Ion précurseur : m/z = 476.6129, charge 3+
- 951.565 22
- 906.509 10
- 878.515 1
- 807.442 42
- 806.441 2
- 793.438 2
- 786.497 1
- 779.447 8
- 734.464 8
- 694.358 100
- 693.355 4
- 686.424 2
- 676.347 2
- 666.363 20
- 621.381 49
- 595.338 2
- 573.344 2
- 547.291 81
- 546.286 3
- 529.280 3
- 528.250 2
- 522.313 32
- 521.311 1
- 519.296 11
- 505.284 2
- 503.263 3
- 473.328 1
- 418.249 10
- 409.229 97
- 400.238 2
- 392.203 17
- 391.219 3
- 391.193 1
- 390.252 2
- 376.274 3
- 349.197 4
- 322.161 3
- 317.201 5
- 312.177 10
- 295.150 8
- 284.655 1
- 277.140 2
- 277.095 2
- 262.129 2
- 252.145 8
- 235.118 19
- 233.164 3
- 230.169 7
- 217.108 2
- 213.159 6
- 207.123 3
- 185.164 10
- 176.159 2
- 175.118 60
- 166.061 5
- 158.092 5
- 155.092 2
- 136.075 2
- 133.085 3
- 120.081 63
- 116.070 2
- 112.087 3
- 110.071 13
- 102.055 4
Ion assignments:
- 175.12: y1+ +R
- 312.18: y2+ +H
- 409.23: y3+ +P
- 522.31: y4+ +L
- 621.38: y5+ +V
- 734.46: y6+ +I
- 317.20: b1+ +[TMT6plex]-S
- 418.25: b2+ +T
- 547.29: b3+ +E
- 694.36: b4+ +F
- 807.44: b5+ +I
- 906.51: b6+ +V
- 158.09: y1-NH3+
- 295.15: y2-NH3+
- 391.22: y3-H2O+
- 392.20: y3-NH3+
- 505.28: y4-NH3+
- 400.24: b2-H2O+
- 529.28: b3-H2O+
- 676.35: b4-H2O+
- 390.25: a2+
- 519.30: a3+
- 666.36: a4+
- 779.45: a5+
- 878.52: a6+
- 185.16: int(IV-CO)
- 207.12: int(PH-CO)
- 213.16: int(IV)
- 235.12: int(PH)
- 102.06: E immonium
- 110.07: H immonium
- 112.09: R-NH3 immonium
- 120.08: F immonium
- 230.17: tag ion
Proposed sequence: [TMT6plex]-STEFIVLPHR, probability 0.99
PTMs: a TMT 6/10/11-plex tag on the N-terminus; Chemical formula: C63[13C]4H107N16[15N]O17; Precursor error: +2.3 ppm; Bond coverage: 9 of 9; Source protein: AAA+ ATPase domain-containing protein (NEMVEDRAFT_v1g175144, A7SWW2); Location: 799-808; Species: Nematostella vectensis; Observed mass: 1426.817 Da; Order not fixed by the main ion series: none

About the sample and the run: Source organism: Nematostella vectensis. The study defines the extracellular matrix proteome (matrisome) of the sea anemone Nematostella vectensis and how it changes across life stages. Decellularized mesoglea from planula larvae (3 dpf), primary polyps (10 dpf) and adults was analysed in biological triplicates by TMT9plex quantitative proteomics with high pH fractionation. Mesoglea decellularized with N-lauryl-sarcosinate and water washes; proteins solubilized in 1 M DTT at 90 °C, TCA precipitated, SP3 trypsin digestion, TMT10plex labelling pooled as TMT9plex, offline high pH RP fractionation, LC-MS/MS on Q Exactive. Recorded for this sample: material: decellularized mesoglea (extracellular matrix). The protease used was trypsin. Data were collected on Q Exactive.